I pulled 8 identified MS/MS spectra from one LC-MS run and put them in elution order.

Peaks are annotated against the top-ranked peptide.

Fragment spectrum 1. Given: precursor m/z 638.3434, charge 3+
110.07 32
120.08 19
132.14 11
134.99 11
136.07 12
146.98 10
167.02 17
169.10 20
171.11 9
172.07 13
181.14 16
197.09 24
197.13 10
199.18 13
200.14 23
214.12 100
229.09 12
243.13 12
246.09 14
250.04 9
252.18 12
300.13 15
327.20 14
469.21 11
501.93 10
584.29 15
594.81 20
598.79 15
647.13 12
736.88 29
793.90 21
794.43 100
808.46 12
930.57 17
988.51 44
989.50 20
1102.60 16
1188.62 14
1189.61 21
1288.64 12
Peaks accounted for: 181.14 y1 +R[Label:13C(6)] | 584.29 y6 | 794.43 y8 +PI | 988.51 y10 +GH | 1188.62 y12 +SL | 594.81 y12(2+) | 736.88 y16(2+) | 793.90 y17(2+) +N | 214.12 b2 +VN | 327.20 b3 +I | 197.09 b2-NH3 | 171.11 internal AV | 172.07 internal NG | 229.09 internal NGG | 300.13 internal NGGA | 110.07 Imm-H
Ranking:
1. VNINGGAVSLGHPIGMSGAR[Label:13C(6)] - strong, 90%

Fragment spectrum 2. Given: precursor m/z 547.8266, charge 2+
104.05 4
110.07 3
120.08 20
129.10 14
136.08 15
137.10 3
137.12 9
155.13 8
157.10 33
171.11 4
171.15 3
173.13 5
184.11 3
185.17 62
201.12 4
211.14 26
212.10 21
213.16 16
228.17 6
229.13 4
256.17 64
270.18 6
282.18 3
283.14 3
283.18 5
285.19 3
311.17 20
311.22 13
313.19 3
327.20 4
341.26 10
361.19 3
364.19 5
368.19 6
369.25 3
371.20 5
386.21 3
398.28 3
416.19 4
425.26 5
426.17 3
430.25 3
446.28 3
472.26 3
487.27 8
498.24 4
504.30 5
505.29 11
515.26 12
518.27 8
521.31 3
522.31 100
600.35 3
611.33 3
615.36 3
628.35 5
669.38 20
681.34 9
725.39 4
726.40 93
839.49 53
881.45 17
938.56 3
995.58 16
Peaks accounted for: 155.13 y1 +K[Label:13C(6)15N(2)] | 311.22 y3 +VG | 425.26 y4 +N | 522.31 y5 +P | 669.38 y6 +F | 726.40 y7 +G | 839.49 y8 +I | 938.56 y9 +V | 995.58 y10 +G | 157.10 b2 +VG | 256.17 b3 +V | 369.25 b4 +I | 137.12 y1-H2O | 505.29 y5-NH3 | 129.10 a2 | 228.17 a3 | 341.26 a4 | 171.11 internal IG | 184.11 internal PN-CO | 185.17 internal VI-CO | 212.10 internal PN | 213.16 internal VI | 270.18 internal GVI | 311.17 internal PNV | 327.20 internal GVIG | 368.19 internal PNVG | 416.19 internal GFPN | 120.08 Imm-F
Ranking:
1. VGVIGFPNVGK[Label:13C(6)15N(2)] - very strong, 99%

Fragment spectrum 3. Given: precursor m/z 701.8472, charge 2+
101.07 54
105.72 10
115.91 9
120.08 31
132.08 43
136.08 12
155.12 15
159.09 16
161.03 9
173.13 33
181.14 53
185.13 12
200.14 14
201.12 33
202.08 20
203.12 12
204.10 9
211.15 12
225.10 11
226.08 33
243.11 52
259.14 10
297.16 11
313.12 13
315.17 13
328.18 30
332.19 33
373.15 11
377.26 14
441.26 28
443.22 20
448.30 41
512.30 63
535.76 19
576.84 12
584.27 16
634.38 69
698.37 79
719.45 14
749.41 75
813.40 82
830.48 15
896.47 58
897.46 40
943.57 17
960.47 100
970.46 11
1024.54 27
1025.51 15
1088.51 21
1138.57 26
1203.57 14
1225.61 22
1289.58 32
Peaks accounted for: 181.14 y1 +R[Label:13C(6)] | 328.18 y2 +M[Oxidation] | 441.26 y3 +L | 512.30 y4 +A | 698.37 y5 +W | 813.40 y6 +D | 960.47 y7 +F | 1088.51 y8 +Q | 201.12 b2 +IS | 315.17 b3 +N | 443.22 b4 +Q | 377.26 y3-CH4SO | 448.30 y4-CH4SO | 634.38 y5-CH4SO | 749.41 y6-CH4SO | 896.47 y7-CH4SO | 535.76 y8-H2O(2+) | 1225.61 y10-CH4SO | 297.16 b3-H2O | 173.13 a2 | 185.13 internal AL | 202.08 internal SN | 243.11 internal NQ | 373.15 internal DWA | 101.07 Imm-Q | 120.08 Imm-F | 159.09 Imm-W
Ranking:
1. ISNQFDWALM[Oxidation]R[Label:13C(6)] - very strong, 99%

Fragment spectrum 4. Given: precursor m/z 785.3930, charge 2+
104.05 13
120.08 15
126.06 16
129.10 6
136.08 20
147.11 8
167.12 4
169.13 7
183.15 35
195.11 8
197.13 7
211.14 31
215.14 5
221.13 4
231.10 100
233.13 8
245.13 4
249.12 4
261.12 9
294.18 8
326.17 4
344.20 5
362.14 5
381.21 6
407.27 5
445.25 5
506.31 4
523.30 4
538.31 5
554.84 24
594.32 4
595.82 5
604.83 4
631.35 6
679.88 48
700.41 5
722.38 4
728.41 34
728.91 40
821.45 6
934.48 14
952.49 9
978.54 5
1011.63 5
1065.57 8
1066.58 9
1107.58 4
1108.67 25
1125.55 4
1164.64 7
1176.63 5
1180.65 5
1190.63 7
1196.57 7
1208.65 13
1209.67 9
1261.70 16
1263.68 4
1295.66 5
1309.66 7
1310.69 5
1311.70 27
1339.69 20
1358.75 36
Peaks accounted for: 231.10 y2 +PD | 362.14 y3 +M | 1196.57 y10 | 1309.66 y11 +L | 261.12 b2 +YP | 445.25 b4 +LA | 700.41 b6 +VR | 1208.65 b10 | 604.83 b10(2+) | 1339.69 b11 +M | 1190.63 b10-H2O | 595.82 b10-H2O(2+) | 233.13 a2 | 1180.65 a10 | 1311.70 a11 | 104.05 Imm-M | 120.08 Imm-F | 136.08 Imm-Y
Ranking:
1. YPLAVRPFYTMPD - very strong, 99%

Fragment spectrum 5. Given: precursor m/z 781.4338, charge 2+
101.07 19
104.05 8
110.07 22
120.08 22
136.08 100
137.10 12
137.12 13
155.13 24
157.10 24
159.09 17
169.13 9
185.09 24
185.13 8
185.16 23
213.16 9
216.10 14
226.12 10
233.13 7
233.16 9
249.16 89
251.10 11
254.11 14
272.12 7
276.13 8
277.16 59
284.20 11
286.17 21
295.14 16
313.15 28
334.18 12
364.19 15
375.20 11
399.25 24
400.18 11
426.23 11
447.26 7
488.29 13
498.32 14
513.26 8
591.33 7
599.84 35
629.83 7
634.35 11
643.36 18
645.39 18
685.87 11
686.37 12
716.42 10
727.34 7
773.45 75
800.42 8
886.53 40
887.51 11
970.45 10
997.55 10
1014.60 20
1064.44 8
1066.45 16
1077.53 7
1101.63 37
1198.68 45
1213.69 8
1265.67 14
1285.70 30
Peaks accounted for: 155.13 y1 +K[Label:13C(6)15N(2)] | 286.17 y2 +M | 399.25 y3 +L | 498.32 y4 +V | 645.39 y5 +F | 773.45 y7 +GA | 886.53 y8 +I | 1014.60 y9 +Q | 1101.63 y10 +S | 1198.68 y11 +P | 599.84 y11(2+) | 1285.70 y12 +S | 643.36 y12(2+) | 277.16 b2 +LY | 364.19 b3 +S | 137.12 y1-H2O | 591.33 y11-NH3(2+) | 634.35 y12-H2O(2+) | 249.16 a2 | 157.10 internal SP-CO | 185.09 internal SP | 185.16 internal VL-CO | 213.16 internal VL | 216.10 internal SQ | 251.10 internal YS | 254.11 internal SPS-H2O | 272.12 internal SPS | 276.13 internal GAF | 295.14 internal PSQ-H2O | 313.15 internal PSQ | 375.20 internal GAFV | 400.18 internal SPSQ | 426.23 internal PSQI | 101.07 Imm-Q | 104.05 Imm-M | 120.08 Imm-F | 136.08 Imm-Y
Ranking:
1. LYSPSQIGAFVLMK[Label:13C(6)15N(2)] - very strong, 99%

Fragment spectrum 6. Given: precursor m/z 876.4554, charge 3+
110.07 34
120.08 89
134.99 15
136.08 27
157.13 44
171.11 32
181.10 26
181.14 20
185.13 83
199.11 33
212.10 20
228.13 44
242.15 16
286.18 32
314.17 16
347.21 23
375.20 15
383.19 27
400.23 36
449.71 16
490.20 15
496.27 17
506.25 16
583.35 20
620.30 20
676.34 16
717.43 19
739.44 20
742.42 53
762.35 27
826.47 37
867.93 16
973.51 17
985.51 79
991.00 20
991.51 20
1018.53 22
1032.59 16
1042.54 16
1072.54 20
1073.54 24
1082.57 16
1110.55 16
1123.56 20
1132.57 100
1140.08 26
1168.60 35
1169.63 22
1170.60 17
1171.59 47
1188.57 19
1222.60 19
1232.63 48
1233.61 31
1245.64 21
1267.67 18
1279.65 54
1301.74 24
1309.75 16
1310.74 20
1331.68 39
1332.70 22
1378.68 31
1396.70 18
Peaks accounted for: 181.14 y1 +R[Label:13C(6)] | 583.35 y5 | 739.44 y7 +GV | 826.47 y8 +S | 973.51 y9 +M[Oxidation] | 1232.63 y12 +SAT | 1331.68 y13 +V | 991.00 y19(2+) | 1072.54 y20(2+) +Y | 1171.59 y22(2+) +PT | 185.13 b2 +LA | 286.18 b3 +T | 1073.54 b21(2+) | 1279.65 b12-NH3 | 1378.68 b13-NH3 | 157.13 a2 | 110.07 Imm-H | 136.08 Imm-Y
Ranking:
1. LATPTYGDLNHLVSATM[Oxidation]SGVTTSLR[Label:13C(6)] - very strong, 99%

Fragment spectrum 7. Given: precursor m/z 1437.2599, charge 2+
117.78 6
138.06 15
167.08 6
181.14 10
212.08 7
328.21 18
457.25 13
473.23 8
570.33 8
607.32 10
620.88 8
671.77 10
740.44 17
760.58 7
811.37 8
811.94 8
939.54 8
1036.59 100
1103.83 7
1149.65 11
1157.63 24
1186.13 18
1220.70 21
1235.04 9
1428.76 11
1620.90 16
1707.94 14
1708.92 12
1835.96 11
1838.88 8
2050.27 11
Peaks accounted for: 181.14 y1 +R[Label:13C(6)] | 328.21 y2 +F | 457.25 y3 +E | 570.33 y4 +I | 740.44 y6 +GL | 939.54 y8 +AQ | 1036.59 y9 +P | 1220.70 y11 +AL | 1428.76 parent-NH3(2+)
Ranking:
1. GGGGFGAGPGPGGLQSGQTIALPAQGLIEFR[Label:13C(6)] - strong, 90%

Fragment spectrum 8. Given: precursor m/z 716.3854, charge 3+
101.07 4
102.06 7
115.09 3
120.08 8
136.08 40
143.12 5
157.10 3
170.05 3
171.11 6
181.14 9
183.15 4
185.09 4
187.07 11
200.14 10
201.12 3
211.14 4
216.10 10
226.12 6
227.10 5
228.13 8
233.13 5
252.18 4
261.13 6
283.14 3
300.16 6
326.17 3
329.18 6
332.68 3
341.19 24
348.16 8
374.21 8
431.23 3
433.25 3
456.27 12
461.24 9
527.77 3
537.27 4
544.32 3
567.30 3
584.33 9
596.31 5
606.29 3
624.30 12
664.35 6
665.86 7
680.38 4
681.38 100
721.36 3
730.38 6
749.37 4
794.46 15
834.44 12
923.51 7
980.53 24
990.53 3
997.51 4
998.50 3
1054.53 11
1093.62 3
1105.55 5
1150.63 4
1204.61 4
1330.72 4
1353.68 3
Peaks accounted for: 181.14 y1 +R[Label:13C(6)] | 252.18 y2 +A | 456.27 y4 +GF | 584.33 y5 +Q | 681.38 y6 +P | 341.19 y6(2+) | 794.46 y7 +L | 923.51 y8 +E | 980.53 y9 +G | 1093.62 y10 +L | 1150.63 y11 +G | 185.09 b2 +SP | 348.16 b3 +Y | 461.24 b4 +L | 624.30 b5 +Y | 721.36 b6 +P | 834.44 b7 +L | 997.51 b8 +Y | 1054.53 b9 +G | 1353.68 b12 +LGE | 567.30 y5-NH3 | 664.35 y6-NH3 | 332.68 y6-NH3(2+) | 606.29 b5-H2O | 157.10 a2 | 433.25 a4 | 596.31 a5 | 143.12 internal GL-CO | 171.11 internal GL | 183.15 internal PL-CO | 187.07 internal GE | 211.14 internal PL | 226.12 internal PQ | 228.13 internal GLG | 233.13 internal PY-CO | 261.13 internal PY | 283.14 internal PQG | 300.16 internal LGE | 374.21 internal PYL | 431.23 internal PLYG | 537.27 internal PYLY | 544.32 internal PLYGL | 101.07 Imm-Q | 102.06 Imm-E | 120.08 Imm-F | 136.08 Imm-Y
Ranking:
1. SPYLYPLYGLGELPQGFAR[Label:13C(6)] - strong, 90%

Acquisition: Taxonomy: Homo sapiens. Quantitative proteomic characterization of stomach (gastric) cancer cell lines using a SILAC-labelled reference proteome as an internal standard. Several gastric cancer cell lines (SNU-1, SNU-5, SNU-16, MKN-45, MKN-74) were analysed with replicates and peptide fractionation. Sample details: strain: SNU-1; material: cells; health: stomach cancer; fraction: fraction 7. Enzymatic digestion was performed using trypsin. The instrument in this experiment was Q Exactive; ions were fragmented by HCD.